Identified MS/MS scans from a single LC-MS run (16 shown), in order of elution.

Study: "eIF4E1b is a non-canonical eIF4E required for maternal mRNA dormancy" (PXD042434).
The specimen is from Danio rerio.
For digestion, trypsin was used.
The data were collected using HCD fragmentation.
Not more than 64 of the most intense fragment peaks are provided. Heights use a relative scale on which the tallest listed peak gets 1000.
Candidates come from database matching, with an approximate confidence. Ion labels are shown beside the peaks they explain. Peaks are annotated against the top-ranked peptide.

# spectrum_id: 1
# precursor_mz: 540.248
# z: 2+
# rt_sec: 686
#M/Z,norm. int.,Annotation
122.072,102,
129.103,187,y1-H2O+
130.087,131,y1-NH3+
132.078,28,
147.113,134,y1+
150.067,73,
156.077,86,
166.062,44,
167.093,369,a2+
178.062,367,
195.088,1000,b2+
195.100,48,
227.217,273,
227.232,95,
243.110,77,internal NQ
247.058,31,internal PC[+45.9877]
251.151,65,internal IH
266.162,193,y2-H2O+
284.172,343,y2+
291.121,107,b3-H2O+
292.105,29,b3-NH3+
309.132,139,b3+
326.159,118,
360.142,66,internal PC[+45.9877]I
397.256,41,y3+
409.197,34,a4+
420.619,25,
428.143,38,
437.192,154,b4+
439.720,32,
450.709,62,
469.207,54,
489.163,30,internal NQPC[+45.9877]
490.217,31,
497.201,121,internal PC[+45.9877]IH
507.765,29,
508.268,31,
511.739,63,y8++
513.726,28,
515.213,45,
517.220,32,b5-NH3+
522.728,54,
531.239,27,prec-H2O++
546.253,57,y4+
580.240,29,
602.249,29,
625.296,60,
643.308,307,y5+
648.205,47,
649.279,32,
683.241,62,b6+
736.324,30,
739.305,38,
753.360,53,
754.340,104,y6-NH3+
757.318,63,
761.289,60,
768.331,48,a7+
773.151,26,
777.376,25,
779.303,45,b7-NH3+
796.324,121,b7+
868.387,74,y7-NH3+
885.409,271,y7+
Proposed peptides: {"GHNQPC[+45.9877]IHK": "90%"}
Protein: Multifunctional protein CAD (cad, A0A8M3AL15); Location: 279-287

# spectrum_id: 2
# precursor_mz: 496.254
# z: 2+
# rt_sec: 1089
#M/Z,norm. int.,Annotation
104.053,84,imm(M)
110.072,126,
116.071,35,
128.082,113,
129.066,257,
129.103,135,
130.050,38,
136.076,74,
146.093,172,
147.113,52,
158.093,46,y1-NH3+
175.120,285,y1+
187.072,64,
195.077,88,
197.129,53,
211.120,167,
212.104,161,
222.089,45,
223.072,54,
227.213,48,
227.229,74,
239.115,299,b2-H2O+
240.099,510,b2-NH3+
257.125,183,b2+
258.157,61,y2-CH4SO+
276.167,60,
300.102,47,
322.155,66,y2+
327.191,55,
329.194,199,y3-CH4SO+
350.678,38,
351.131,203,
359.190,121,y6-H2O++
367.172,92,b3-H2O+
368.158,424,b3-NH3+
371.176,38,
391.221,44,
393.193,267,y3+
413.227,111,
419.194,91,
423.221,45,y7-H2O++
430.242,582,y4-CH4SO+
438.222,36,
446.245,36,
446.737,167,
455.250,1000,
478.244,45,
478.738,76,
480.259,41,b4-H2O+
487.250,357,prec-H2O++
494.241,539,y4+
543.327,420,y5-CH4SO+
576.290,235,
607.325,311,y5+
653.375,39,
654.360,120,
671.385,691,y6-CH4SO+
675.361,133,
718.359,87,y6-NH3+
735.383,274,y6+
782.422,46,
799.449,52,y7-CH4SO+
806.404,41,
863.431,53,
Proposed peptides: {"QQQLTAM[Oxidation]R": "99%"}
Cleavages seen: 6 of 7

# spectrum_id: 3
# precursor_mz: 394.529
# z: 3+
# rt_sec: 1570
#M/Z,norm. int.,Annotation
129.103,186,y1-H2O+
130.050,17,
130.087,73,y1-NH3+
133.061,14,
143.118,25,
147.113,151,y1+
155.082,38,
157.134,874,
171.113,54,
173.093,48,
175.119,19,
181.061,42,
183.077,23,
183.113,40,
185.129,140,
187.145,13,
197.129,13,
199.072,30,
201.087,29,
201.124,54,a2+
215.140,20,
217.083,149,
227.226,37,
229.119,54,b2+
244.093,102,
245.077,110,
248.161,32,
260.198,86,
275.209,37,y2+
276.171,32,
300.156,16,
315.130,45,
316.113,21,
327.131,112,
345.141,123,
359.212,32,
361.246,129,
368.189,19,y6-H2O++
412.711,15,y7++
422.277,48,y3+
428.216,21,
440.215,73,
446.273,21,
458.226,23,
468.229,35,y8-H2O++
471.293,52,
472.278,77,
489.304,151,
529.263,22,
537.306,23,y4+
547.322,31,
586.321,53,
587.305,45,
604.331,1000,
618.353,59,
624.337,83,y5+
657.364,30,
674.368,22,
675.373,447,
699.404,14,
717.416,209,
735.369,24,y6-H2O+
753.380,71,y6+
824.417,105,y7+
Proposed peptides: {"LDEAESDFKK": "90%"}
Cleavages seen: 8 of 9; Protein: DnaJ homolog subfamily C member 3 (dnajc3a, Q6P0U6); Location: 121-130
Probably co-isolated: ALDQTLK [z=2] - b2+ (185.129); y2+ (260.198); b3+ (300.156); y3+ (361.246); b4+ (428.216); y4+ (489.304); b5+ (529.263); y5+ (604.331); y6+ (717.416)

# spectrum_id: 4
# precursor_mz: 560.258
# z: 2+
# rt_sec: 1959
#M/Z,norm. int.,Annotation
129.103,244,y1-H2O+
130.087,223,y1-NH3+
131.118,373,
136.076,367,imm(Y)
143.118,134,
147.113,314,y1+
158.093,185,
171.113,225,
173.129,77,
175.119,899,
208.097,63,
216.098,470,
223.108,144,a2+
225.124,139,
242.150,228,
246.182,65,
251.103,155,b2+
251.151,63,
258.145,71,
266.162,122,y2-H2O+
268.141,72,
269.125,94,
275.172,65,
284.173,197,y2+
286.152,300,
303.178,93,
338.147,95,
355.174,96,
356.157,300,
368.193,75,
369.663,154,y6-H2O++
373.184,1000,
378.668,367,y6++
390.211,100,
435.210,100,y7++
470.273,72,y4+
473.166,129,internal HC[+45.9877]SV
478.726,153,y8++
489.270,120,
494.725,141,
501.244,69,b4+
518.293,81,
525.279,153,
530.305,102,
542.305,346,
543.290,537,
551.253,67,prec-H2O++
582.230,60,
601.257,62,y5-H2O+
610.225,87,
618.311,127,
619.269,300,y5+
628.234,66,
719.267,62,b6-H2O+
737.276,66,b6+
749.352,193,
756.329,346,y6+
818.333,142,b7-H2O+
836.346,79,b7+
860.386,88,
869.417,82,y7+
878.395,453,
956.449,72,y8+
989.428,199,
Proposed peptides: {"YSIHC[+45.9877]SVHK": "90%"}

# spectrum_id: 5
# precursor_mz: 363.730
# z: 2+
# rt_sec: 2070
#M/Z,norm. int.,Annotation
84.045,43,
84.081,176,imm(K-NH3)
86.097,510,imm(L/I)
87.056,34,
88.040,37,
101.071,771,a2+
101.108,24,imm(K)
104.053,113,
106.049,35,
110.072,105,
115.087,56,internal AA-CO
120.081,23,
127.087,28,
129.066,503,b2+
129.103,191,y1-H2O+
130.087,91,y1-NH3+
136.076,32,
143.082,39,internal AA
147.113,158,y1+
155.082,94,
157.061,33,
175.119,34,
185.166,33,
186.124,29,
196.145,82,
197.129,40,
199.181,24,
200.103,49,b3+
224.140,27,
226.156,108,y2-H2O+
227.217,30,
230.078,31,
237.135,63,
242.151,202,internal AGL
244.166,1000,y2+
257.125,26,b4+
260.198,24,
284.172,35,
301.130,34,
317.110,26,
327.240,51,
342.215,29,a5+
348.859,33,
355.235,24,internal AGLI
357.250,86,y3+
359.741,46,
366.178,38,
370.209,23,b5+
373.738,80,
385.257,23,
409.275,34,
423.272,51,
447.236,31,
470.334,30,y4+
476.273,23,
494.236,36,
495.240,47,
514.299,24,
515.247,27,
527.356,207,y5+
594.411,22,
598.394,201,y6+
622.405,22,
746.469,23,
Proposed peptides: {"GAAGLIPK": "99%"}
Cleavages seen: 6 of 7; Protein: Caprin-2 (caprin2, Q5RJ80); Location: 360-367

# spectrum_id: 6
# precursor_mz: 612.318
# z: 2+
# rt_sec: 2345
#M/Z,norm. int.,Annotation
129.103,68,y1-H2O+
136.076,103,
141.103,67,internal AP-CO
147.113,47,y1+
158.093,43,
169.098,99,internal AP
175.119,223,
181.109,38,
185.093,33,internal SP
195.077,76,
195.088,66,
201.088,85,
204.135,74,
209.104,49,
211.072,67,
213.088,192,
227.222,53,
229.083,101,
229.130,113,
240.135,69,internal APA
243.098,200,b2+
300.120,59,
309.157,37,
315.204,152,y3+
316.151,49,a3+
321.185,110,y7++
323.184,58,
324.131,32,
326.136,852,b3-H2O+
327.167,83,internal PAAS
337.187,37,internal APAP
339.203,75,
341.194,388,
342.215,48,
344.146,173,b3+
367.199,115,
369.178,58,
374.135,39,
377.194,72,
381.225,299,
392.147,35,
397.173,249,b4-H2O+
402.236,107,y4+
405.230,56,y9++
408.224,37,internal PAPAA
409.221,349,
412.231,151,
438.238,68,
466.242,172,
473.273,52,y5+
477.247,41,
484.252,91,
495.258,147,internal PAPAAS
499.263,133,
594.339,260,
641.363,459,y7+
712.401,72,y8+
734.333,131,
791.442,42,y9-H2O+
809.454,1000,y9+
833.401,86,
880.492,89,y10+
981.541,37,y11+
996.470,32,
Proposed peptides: {"[Acetyl]-AETAPAPAASPAK": "99%"}
Cleavages seen: 9 of 12

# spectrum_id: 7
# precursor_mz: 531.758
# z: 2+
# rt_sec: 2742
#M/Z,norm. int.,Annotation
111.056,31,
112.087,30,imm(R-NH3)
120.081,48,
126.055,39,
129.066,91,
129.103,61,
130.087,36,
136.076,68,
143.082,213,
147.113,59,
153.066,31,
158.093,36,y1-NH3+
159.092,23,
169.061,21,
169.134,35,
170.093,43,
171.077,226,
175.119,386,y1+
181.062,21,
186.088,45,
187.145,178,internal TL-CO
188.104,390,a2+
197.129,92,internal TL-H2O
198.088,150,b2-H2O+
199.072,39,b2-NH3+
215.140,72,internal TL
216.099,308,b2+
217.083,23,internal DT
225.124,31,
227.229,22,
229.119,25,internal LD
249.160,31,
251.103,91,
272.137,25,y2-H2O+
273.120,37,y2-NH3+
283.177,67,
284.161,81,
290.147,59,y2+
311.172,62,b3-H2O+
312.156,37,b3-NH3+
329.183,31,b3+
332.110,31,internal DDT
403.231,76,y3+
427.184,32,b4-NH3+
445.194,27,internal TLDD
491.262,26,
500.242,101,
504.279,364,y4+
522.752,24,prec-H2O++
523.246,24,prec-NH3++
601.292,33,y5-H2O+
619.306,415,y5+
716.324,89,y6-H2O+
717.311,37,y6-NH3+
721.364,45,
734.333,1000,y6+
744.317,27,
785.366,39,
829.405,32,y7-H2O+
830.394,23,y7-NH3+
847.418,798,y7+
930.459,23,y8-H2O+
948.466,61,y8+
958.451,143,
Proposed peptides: {"NTLDDTLDR": "99%"}
Cleavages seen: 8 of 8; Protein: Catenin delta-1 isoform X1 (ctnnd1, A0A8M9Q686); Location: 897-905

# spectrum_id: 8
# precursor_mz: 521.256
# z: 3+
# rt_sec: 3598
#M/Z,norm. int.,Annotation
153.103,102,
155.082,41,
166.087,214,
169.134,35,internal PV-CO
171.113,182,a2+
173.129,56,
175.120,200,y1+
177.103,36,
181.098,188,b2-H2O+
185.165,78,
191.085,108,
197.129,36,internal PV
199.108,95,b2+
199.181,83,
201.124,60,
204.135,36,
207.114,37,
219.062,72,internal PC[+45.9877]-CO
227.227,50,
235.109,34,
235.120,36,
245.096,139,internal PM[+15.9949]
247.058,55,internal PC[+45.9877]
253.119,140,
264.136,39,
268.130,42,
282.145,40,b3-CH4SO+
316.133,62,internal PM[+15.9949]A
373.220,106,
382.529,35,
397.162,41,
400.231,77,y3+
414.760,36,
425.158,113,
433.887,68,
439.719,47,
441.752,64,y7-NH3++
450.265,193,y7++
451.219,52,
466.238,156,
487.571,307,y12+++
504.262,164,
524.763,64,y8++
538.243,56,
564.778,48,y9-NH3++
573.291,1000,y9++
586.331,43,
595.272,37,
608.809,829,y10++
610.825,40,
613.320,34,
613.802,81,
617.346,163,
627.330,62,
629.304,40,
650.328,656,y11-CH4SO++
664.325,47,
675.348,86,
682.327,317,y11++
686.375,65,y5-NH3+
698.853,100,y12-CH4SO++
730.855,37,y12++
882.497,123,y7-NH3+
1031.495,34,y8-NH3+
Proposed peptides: {"TPM[+15.9949]APC[+45.9877]PVFRPQR": "90%"}
Protein: PAT1 homolog 2 (patl2, E7FAC4); Location: 251-263

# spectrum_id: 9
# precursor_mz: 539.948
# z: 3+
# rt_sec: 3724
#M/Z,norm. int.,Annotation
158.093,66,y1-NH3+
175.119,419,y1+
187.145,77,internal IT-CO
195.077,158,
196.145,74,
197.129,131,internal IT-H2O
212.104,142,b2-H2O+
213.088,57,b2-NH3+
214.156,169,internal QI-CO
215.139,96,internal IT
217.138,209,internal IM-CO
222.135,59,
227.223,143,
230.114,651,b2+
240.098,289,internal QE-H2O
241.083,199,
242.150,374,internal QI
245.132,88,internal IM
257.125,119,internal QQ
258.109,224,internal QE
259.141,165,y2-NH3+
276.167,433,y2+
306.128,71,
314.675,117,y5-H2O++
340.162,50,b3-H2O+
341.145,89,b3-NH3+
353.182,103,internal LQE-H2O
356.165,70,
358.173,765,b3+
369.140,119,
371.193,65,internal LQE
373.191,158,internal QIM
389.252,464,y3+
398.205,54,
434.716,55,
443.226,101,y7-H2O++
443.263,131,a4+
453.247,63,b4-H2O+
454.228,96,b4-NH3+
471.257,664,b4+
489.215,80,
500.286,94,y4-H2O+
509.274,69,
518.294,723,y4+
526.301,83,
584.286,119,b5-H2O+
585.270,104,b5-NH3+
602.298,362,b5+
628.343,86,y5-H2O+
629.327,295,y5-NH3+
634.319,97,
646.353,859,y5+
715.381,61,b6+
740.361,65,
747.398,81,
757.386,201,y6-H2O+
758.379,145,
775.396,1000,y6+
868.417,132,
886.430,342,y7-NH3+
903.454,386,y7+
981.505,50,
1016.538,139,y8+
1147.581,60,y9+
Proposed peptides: {"TQQIMLQEQEITR": "99%"}
Cleavages seen: 11 of 12; Protein: Flotillin-1b isoform X1 (flot1b, A0AC58HF97); Location: 262-274

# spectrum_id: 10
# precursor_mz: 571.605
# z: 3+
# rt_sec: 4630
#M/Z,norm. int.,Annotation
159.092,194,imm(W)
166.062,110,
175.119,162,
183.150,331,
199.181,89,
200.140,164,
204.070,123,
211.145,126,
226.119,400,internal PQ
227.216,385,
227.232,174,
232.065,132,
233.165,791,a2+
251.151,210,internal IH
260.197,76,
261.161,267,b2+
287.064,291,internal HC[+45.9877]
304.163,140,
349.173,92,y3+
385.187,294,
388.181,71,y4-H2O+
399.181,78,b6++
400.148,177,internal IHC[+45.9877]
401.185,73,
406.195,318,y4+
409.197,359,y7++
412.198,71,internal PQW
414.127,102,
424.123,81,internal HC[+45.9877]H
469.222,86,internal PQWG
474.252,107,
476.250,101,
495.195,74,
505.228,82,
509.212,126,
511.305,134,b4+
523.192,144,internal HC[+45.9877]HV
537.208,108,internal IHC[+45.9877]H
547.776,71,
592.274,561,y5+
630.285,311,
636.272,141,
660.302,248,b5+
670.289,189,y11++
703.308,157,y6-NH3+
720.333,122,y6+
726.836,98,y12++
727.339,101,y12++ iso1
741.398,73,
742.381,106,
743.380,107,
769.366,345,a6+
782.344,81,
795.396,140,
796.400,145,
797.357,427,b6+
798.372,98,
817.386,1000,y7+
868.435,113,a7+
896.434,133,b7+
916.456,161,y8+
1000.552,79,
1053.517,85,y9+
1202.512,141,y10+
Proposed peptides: {"FIIHC[+45.9877]HVPQWGSDK": "90%"}
Protein: Core histone macro-H2A.2 isoform X1 (macroh2a2, A0AC58H129); Location: 267-280

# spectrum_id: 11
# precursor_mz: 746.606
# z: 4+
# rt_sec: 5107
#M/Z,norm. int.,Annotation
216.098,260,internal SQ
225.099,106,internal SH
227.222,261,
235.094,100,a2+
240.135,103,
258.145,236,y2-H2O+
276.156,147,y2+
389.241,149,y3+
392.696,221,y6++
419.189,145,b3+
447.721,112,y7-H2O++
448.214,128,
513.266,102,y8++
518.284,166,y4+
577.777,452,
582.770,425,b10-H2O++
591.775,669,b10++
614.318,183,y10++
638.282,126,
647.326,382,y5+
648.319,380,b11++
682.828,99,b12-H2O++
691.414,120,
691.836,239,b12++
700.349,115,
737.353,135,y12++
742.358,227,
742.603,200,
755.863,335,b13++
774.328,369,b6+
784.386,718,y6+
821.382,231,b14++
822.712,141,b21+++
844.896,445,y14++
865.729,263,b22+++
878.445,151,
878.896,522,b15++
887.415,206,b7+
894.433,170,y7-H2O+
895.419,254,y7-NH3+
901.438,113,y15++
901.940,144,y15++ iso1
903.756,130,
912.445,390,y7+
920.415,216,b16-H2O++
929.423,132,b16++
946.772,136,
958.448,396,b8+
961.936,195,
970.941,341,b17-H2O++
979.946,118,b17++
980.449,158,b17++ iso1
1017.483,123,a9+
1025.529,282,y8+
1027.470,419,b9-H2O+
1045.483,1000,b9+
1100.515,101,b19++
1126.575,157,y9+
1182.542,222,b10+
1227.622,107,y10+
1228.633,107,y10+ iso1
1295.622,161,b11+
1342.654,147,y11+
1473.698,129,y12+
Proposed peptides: {"C[+45.9877]LRPEELASHISQMDTTLQHEELEK": "90%"}
Protein: Histone acetyltransferase type B catalytic subunit (hat1, Q66HU5); Location: 365-389

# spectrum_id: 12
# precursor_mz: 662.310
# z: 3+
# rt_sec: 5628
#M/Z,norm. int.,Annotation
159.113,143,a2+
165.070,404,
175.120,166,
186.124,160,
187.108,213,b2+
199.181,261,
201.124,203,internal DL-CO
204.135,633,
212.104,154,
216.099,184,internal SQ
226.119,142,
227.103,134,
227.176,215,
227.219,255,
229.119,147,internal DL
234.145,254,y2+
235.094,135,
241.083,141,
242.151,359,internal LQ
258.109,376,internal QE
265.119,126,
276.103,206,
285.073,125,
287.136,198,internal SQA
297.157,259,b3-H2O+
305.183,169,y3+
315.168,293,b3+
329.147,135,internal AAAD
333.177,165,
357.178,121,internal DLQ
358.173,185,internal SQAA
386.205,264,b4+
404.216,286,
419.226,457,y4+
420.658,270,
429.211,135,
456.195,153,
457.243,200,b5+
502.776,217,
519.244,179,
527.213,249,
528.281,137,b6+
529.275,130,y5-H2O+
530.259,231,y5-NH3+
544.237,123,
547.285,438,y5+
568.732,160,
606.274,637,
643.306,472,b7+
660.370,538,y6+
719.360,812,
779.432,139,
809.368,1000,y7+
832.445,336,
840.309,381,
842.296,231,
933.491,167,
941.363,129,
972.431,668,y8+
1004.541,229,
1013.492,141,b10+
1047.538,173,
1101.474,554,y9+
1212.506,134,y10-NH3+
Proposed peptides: {"VSQAAADLQEYC[+45.9877]LQNASK": "90%"}
Protein: Guanine nucleotide-binding protein subunit gamma (gng10, A0A0G2L6W9); Location: 28-45

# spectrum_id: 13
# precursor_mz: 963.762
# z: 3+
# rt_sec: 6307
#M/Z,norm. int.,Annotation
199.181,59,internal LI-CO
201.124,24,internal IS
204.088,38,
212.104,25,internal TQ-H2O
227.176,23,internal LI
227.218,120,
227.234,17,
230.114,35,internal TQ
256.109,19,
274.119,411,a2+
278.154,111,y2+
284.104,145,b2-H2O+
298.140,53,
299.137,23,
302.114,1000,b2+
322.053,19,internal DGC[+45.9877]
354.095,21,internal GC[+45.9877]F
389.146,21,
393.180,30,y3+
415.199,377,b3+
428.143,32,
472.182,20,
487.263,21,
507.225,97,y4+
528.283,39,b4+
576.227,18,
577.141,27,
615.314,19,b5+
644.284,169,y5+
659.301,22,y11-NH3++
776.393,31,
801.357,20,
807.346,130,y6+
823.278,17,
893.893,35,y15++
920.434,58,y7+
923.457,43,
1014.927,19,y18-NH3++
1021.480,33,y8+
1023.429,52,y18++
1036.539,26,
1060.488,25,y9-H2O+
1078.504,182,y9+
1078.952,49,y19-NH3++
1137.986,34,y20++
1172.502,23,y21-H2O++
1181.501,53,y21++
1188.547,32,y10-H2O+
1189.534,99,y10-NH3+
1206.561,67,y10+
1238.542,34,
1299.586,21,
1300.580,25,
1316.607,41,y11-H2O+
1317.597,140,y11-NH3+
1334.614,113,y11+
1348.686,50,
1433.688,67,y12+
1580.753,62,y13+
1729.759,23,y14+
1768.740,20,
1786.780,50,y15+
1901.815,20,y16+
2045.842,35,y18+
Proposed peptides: {"DWLISTQGSDGC[+45.9877]FVQQGTLYHNDMK": "90%"}
Protein: Alpha-2-macroglobulin-like protein 1 (a2m3f, A0AB32TGY7); Location: 1075-1099

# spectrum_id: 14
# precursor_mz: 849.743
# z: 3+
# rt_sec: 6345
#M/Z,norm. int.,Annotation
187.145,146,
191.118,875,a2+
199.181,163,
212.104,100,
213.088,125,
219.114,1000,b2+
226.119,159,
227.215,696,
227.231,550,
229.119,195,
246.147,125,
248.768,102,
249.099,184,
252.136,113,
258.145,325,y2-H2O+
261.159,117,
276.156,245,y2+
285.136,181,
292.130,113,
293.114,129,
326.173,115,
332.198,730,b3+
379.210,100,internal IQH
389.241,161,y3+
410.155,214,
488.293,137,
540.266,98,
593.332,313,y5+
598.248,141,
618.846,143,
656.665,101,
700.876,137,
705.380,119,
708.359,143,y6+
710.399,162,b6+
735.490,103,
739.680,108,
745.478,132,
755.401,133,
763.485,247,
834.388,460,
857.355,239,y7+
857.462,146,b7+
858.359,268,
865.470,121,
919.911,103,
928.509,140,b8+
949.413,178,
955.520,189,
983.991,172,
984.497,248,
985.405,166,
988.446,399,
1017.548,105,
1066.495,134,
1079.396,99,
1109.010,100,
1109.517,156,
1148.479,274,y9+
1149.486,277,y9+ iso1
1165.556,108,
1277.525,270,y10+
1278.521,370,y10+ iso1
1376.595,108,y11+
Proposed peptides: {"AFIIQHFADKVEYQC[+45.9877]DGFLEK": "90%"}
Protein: Unconventional myosin-Va (myo5aa, A0AB32TCA0); Location: 549-569

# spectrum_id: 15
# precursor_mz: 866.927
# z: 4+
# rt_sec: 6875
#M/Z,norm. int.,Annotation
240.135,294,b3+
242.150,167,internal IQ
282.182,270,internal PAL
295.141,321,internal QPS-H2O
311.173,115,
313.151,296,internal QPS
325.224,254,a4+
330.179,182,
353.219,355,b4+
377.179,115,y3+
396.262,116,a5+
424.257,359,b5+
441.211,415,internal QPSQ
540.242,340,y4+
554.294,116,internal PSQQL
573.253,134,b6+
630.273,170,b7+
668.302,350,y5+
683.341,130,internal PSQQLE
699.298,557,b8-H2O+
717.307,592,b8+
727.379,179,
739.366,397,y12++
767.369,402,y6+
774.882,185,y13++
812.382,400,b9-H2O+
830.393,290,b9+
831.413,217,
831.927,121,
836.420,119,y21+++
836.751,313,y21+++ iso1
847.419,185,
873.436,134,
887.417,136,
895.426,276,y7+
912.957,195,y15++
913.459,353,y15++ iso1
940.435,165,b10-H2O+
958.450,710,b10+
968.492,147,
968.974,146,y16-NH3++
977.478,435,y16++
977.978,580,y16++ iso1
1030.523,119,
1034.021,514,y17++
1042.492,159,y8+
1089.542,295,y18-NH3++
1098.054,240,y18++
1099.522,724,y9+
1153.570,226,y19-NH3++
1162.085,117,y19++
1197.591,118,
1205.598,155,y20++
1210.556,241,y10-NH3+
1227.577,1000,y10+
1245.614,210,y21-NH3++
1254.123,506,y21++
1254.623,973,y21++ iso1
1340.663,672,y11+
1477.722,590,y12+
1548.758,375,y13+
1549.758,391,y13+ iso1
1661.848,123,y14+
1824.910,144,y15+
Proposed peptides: {"APALAC[+45.9877]GSIQPSQQLEYLAHIQGFQVQYSDR": "85%"}
Protein: Double-stranded RNA-binding protein Staufen homolog 2 (stau2, Q7ZW47); Location: 484-514

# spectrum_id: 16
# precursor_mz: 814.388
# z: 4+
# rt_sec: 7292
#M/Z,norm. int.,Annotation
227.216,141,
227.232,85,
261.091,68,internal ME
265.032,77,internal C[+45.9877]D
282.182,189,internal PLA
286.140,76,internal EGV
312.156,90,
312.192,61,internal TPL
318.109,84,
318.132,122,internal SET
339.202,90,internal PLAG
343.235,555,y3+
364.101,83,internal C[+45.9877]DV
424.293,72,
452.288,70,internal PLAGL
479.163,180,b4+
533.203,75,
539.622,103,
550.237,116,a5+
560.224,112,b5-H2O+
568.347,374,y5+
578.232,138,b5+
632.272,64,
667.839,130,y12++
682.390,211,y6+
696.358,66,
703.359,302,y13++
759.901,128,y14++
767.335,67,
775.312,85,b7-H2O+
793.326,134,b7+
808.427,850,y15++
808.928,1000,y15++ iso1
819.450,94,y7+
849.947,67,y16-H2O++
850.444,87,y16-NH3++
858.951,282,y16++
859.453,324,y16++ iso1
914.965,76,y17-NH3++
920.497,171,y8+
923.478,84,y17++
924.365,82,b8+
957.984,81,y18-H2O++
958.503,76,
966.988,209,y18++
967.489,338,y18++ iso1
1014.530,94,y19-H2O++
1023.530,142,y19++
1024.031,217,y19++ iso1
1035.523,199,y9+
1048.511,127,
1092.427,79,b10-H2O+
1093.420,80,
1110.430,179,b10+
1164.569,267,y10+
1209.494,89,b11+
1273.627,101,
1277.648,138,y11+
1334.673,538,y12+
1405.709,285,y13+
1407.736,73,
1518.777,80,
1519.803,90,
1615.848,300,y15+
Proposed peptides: {"TLC[+45.9877]DVSQMEGVLSETPLAGLEDTHNPQPVK": "90%"}
Protein: Protein angel homolog 1 (angel1, A0A8M9Q6S3); Location: 94-123